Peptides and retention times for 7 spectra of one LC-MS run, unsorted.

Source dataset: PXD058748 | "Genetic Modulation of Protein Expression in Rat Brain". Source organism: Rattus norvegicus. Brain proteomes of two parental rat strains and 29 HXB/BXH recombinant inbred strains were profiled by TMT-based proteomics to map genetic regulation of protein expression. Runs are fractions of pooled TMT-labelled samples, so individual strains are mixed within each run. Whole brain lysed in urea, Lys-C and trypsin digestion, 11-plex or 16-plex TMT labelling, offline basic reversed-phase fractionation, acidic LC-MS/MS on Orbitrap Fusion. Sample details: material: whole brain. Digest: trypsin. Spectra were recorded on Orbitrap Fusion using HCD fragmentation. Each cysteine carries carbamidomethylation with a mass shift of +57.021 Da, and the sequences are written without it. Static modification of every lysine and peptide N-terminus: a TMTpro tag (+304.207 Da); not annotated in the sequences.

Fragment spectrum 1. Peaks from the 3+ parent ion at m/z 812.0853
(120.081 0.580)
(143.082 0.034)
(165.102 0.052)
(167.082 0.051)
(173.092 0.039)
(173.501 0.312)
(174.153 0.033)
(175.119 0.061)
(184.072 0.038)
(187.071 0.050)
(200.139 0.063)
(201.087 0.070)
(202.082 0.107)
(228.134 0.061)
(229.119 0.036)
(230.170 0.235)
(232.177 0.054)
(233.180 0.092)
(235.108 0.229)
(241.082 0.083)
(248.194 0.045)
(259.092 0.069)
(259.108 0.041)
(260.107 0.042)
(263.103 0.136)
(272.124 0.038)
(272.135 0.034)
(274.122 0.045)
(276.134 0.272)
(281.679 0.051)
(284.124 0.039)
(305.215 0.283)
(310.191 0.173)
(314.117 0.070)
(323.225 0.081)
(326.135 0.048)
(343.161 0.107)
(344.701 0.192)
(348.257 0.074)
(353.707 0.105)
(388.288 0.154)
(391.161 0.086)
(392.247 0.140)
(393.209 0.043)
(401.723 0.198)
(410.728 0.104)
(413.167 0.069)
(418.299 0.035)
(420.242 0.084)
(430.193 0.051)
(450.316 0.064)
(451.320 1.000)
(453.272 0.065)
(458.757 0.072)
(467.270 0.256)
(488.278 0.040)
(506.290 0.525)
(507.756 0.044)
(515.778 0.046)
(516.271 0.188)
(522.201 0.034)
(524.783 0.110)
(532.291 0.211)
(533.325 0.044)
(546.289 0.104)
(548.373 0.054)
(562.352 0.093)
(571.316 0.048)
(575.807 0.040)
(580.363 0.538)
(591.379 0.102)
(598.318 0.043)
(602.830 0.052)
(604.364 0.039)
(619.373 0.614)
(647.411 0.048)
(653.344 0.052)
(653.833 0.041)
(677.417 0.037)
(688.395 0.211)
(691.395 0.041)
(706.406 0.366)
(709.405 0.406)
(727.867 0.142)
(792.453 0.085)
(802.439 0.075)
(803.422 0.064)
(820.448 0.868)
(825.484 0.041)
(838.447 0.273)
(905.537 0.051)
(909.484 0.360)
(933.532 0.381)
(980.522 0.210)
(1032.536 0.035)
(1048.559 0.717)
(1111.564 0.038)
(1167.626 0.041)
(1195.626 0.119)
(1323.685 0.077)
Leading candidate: SNLSNIDFQMAAEEEK
Assignment confidence: almost certain
Peak assignments: 120.081: immonium F; 143.082: internal AA; 173.092: internal AE-CO; 184.072: internal SN-H2O; 200.139: internal NL-CO; 201.087: internal AE; 202.082: internal SN; 228.134: internal NL; 229.119: internal ID; 235.108: internal DF-CO; 241.082: internal EE-H2O; 259.092: internal EE; 260.107: internal QM; 263.103: internal DF; 272.124: internal AAE; 274.122: internal MAA; 276.134: internal FQ; 281.679: y2-H2O^2+; 305.215: whole tag; 343.161: internal NID; 391.161: internal DFQ; 392.247: b1; 430.193: internal SNID; 451.320: y1; 488.278: b2-H2O; 506.290: b2; 522.201: internal DFQM; 562.352: y2-H2O; 580.363: y2; 591.379: a3; 619.373: b3; 688.395: b4-H2O; 691.395: y3-H2O; 706.406: b4; 709.405: y3; 792.453: a5; 802.439: b5-H2O; 803.422: b5-NH3; 820.448: b5; 838.447: y4; 905.537: a6; 909.484: y5; 933.532: b6; 980.522: y6; 1048.559: b7; 1111.564: y7; 1167.626: a8; 1195.626: b8; 1323.685: b9
RT (min): 76.8

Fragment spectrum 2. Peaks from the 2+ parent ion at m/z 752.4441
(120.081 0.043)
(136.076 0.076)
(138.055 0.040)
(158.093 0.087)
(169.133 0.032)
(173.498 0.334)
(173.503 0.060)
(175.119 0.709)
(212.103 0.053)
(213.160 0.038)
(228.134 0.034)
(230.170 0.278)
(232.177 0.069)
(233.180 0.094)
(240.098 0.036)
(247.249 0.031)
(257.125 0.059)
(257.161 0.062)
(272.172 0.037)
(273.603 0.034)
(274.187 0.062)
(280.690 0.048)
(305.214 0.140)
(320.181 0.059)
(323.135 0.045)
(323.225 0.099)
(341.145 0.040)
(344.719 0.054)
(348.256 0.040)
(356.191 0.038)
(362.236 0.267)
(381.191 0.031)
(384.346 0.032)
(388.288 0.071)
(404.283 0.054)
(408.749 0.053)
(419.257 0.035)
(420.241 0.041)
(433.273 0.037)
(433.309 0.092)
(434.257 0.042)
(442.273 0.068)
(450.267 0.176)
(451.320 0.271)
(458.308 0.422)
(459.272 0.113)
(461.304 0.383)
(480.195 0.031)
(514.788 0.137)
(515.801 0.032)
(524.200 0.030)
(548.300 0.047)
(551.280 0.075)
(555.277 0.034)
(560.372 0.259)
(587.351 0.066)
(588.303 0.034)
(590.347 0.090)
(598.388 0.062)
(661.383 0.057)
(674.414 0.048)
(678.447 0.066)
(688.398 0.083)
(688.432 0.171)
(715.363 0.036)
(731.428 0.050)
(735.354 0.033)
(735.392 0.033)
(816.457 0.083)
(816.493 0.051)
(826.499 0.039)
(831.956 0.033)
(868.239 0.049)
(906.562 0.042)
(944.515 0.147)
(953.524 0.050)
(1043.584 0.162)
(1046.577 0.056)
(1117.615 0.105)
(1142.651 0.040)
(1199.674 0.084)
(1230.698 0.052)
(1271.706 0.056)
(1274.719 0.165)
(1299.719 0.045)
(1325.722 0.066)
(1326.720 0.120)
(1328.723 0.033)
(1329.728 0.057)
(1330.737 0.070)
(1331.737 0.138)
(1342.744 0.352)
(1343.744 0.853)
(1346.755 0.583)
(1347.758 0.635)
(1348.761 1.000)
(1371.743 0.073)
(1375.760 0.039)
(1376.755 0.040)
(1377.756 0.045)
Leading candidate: GVVQQTEALVR
Assignment confidence: almost certain
Peak assignments: 158.093: y1-NH3; 175.119: y1; 257.161: y2-NH3; 274.187: y2; 305.214: whole tag; 356.191: internal VQQ; 362.236: b1; 433.309: a2; 458.308: y4; 461.304: b2; 560.372: b3; 587.351: y5; 688.398: y6; 688.432: b4; 816.457: y7; 816.493: b5; 944.515: y8; 1043.584: y9; 1046.577: b7; 1117.615: b8; 1142.651: y10; 1230.698: b9
RT (min): 55.2

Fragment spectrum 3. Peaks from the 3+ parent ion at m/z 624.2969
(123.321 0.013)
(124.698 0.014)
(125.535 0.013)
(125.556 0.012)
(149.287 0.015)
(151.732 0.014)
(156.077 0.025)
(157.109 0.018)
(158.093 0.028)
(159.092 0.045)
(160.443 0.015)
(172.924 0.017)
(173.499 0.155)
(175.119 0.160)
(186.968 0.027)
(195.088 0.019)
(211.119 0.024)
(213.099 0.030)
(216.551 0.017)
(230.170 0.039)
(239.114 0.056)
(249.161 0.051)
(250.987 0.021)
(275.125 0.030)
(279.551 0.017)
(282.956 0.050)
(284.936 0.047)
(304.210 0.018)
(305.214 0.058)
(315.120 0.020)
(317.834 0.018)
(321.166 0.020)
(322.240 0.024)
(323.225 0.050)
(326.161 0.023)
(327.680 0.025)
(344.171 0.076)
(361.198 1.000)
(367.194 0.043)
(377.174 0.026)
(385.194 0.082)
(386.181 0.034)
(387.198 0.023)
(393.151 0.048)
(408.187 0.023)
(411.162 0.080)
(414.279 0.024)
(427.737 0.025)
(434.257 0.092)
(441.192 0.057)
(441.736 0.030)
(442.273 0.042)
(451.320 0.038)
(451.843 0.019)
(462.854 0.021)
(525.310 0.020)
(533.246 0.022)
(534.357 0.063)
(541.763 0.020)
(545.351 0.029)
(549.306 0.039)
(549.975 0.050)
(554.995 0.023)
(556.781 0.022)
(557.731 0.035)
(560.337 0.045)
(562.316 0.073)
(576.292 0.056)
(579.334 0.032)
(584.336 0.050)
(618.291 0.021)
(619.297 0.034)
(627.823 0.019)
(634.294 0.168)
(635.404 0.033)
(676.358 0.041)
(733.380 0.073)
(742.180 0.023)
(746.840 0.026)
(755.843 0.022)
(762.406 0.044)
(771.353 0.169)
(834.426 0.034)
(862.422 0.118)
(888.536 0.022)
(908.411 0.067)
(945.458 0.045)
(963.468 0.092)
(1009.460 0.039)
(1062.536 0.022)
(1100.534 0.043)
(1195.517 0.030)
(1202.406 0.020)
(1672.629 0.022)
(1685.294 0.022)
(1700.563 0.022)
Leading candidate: EQNGETHHTGDWR
Assignment confidence: almost certain
Peak assignments: 157.109: y1-H2O; 158.093: y1-NH3; 159.092: immonium W; 175.119: y1; 211.119: internal TH-CO; 239.114: internal TH; 275.125: internal HH; 305.214: whole tag; 344.171: y2-NH3; 361.198: y2; 377.174: y6-H2O^2+; 386.181: y6^2+; 411.162: internal HTGD; 434.257: b1; 533.246: y4; 541.763: b7-H2O^2+; 562.316: b2; 618.291: prec-H2O^3+; 619.297: b8^2+; 634.294: y5; 676.358: b3; 733.380: b4; 746.840: b11-H2O^2+; 755.843: b11^2+; 771.353: y6; 834.426: a5; 862.422: b5; 908.411: y7; 945.458: b6-H2O; 963.468: b6; 1009.460: y8; 1100.534: b7; 1195.517: y10
RT (min): 12.8

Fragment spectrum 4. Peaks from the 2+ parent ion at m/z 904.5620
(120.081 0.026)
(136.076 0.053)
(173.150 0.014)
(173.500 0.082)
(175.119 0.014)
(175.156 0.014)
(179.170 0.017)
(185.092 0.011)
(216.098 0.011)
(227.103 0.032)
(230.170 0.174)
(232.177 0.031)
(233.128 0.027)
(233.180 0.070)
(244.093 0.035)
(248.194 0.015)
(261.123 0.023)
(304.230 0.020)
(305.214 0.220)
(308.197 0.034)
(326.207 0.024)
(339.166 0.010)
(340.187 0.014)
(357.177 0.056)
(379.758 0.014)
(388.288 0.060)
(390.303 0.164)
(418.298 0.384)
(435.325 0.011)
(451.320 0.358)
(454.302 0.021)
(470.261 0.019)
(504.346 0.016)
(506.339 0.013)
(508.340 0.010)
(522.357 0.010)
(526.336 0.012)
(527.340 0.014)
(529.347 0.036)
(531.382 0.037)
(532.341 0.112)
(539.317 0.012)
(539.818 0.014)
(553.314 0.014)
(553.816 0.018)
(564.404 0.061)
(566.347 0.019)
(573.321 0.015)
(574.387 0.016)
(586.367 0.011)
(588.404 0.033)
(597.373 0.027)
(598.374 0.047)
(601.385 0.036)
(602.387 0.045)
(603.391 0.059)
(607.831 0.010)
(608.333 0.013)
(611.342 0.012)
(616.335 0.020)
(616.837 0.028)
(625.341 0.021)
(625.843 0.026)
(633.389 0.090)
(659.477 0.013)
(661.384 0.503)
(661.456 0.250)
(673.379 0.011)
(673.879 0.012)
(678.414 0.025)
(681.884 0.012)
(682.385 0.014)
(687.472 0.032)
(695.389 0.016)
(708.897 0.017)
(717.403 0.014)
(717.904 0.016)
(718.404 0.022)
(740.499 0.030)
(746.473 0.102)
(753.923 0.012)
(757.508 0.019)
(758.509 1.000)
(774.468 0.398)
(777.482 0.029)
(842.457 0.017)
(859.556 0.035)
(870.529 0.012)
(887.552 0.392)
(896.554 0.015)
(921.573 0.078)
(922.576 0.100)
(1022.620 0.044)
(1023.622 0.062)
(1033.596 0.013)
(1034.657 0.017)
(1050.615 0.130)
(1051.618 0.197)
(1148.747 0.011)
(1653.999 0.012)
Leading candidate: LNEILYPPLK
Assignment confidence: almost certain
Peak assignments: 136.076: immonium Y; 216.098: internal NE-CO; 233.128: internal YP-CO; 244.093: internal NE; 261.123: internal YP; 305.214: whole tag; 308.197: internal PPL; 339.166: internal NEI-H2O; 357.177: internal NEI; 390.303: a1; 418.298: b1; 451.320: y1; 470.261: internal NEIL; 504.346: a2; 532.341: b2; 564.404: y2; 633.389: a3; 661.384: b3; 661.456: y3; 740.499: y4-H2O; 746.473: a4; 758.509: y4; 774.468: b4; 859.556: a5; 870.529: b5-NH3; 887.552: b5; 921.573: y5; 1022.620: a6; 1033.596: b6-NH3; 1034.657: y6; 1050.615: b6
RT (min): 92.3

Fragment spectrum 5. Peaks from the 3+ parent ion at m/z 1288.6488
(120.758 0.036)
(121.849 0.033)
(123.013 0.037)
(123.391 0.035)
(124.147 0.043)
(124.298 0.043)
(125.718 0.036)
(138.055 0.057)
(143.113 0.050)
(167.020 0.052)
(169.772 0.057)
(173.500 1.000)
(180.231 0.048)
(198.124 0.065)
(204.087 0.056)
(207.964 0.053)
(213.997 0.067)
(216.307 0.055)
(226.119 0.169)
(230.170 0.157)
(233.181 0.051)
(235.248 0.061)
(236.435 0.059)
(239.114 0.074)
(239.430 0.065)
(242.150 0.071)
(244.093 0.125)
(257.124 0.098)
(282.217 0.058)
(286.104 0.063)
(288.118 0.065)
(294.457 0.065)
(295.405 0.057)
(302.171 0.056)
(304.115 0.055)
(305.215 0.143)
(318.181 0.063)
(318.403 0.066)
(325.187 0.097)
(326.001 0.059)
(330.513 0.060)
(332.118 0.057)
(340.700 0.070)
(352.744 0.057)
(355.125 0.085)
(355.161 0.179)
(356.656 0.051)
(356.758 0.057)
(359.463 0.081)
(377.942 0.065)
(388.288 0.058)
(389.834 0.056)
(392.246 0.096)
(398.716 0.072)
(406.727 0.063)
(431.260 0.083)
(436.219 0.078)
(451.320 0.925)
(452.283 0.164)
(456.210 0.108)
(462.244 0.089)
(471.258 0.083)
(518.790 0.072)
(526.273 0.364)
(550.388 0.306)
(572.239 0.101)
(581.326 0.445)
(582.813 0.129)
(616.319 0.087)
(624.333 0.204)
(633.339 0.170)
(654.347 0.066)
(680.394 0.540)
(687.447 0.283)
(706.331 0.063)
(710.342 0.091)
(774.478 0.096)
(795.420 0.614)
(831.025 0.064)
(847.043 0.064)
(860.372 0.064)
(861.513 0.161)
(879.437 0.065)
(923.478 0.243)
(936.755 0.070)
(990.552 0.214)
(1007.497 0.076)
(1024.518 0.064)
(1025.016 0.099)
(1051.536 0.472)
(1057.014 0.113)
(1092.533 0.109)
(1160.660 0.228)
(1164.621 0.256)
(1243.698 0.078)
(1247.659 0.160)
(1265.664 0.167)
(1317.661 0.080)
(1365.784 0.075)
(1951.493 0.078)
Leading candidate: FEVDQQLTLSSEAPQETDSFM[+15.9949]GIESSHVK
Assignment confidence: highly likely
Peak assignments: 198.124: internal PQ-CO; 226.119: internal PQ; 242.150: internal QL; 244.093: internal DQ; 257.124: internal QQ; 286.104: internal SSE-H2O; 288.118: internal SEA; 302.171: internal TLS; 304.115: internal SSE; 305.215: whole tag; 355.161: internal PQE; 431.260: y5^2+; 451.320: y1; 452.283: b1; 456.210: internal PQET; 471.258: internal QQLT; 550.388: y2; 581.326: b2; 654.347: y9^2+; 680.394: b3; 687.447: y3; 774.478: y4; 795.420: b4; 861.513: y5; 879.437: y13^2+; 923.478: b5; 990.552: y6; 1051.536: b6; 1160.660: y8; 1164.621: b7; 1243.698: y9-CH4SO; 1247.659: b8-H2O; 1265.664: b8
RT (min): 87.5

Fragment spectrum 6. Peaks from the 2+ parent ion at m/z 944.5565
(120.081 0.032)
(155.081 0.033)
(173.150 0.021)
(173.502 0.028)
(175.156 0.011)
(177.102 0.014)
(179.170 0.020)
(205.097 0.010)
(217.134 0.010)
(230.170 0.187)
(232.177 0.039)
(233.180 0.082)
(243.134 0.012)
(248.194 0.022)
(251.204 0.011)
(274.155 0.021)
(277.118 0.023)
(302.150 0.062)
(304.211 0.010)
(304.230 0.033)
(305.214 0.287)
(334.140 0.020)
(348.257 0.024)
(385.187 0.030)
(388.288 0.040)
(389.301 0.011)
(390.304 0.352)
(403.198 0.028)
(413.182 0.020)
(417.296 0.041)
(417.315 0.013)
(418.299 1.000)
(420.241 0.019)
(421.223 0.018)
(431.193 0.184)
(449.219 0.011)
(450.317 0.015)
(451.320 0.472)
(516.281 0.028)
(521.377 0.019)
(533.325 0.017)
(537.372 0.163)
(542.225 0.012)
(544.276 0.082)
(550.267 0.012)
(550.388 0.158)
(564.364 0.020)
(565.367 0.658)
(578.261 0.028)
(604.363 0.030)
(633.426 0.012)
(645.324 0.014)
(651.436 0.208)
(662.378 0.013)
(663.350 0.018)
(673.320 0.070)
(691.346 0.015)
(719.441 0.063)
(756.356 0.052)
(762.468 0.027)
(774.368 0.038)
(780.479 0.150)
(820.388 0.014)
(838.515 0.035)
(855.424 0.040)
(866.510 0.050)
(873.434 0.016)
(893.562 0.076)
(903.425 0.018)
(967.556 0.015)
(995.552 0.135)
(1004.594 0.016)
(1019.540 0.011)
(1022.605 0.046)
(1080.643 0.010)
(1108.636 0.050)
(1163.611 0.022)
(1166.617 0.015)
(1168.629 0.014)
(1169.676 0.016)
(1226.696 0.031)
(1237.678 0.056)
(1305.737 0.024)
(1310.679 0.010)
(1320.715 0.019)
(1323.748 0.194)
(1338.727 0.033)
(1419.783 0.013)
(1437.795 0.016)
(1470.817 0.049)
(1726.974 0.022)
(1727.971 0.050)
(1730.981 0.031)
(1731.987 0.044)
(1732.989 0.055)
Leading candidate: LFPGFEIETVK
Assignment confidence: almost certain
Peak assignments: 120.081: immonium F; 155.081: internal PG; 177.102: internal GF-CO; 205.097: internal GF; 243.134: internal EI; 277.118: internal FE; 302.150: internal FPG; 305.214: whole tag; 334.140: internal GFE; 390.304: a1; 418.299: b1; 431.193: internal PGFE; 449.219: internal FPGF; 451.320: y1; 537.372: a2; 544.276: internal PGFEI; 550.388: y2; 565.367: b2; 633.426: y3-H2O; 651.436: y3; 662.378: y9^2+; 673.320: internal PGFEIE; 719.441: b4; 762.468: y4-H2O; 780.479: y4; 838.515: a5; 866.510: b5; 893.562: y5; 967.556: a6; 995.552: b6; 1004.594: y6-H2O; 1022.605: y6; 1080.643: a7; 1108.636: b7; 1169.676: y7; 1226.696: y8; 1237.678: b8; 1305.737: y9-H2O; 1320.715: b9-H2O; 1323.748: y9; 1338.727: b9; 1419.783: b10-H2O; 1437.795: b10; 1470.817: y10
RT (min): 94.5

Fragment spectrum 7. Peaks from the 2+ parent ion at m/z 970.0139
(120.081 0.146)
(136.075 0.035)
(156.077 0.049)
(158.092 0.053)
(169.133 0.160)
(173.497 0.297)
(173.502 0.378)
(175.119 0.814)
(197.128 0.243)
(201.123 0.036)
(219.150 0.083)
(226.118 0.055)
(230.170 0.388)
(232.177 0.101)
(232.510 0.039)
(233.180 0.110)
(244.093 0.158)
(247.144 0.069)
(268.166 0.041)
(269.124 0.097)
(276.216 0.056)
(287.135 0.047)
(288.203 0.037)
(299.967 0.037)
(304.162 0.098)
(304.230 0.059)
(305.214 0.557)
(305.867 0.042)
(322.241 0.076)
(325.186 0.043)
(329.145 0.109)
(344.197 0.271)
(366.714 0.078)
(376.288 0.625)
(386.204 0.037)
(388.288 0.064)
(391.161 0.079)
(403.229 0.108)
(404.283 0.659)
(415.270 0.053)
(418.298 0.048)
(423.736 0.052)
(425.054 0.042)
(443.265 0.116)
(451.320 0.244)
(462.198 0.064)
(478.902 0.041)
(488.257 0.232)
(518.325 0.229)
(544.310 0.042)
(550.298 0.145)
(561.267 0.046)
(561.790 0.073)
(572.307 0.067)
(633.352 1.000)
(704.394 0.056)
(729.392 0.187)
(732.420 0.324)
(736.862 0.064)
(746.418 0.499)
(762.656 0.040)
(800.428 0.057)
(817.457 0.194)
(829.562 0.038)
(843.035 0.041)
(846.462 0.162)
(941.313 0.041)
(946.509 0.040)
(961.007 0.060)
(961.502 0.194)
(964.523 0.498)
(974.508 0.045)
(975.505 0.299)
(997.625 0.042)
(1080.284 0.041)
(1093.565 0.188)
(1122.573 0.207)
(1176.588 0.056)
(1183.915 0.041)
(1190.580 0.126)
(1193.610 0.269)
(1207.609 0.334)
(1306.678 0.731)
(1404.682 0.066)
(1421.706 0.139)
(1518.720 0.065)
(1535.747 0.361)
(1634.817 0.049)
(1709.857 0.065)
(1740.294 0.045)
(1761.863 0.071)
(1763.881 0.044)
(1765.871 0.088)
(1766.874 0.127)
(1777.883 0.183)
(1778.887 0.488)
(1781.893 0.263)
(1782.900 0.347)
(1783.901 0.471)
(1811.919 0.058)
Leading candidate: VNDVNEFAPVFVER
Assignment confidence: almost certain
Peak assignments: 120.081: immonium F; 158.092: y1-NH3; 169.133: internal PV-CO; 175.119: y1; 197.128: internal PV; 219.150: internal VF-CO; 244.093: internal NE; 247.144: internal VF; 268.166: internal APV; 287.135: y2-NH3; 304.162: y2; 305.214: whole tag; 329.145: internal NDV; 344.197: internal PVF; 376.288: a1; 386.204: y3-NH3; 391.161: internal NEF; 403.229: y3; 404.283: b1; 443.265: internal PVFV; 462.198: internal NEFA; 518.325: b2; 550.298: y4; 572.307: internal PVFVE; 633.352: b3; 729.392: y6-NH3; 732.420: b4; 746.418: y6; 800.428: y7-NH3; 817.457: y7; 846.462: b5; 946.509: y8-H2O; 961.007: prec-H2O^2+; 961.502: prec-NH3^2+; 964.523: y8; 975.505: b6; 1093.565: y9; 1122.573: b7; 1176.588: b8-NH3; 1190.580: y10-NH3; 1193.610: b8; 1207.609: y10; 1306.678: y11; 1404.682: y12-NH3; 1421.706: y12; 1518.720: y13-NH3; 1535.747: y13
RT (min): 86.6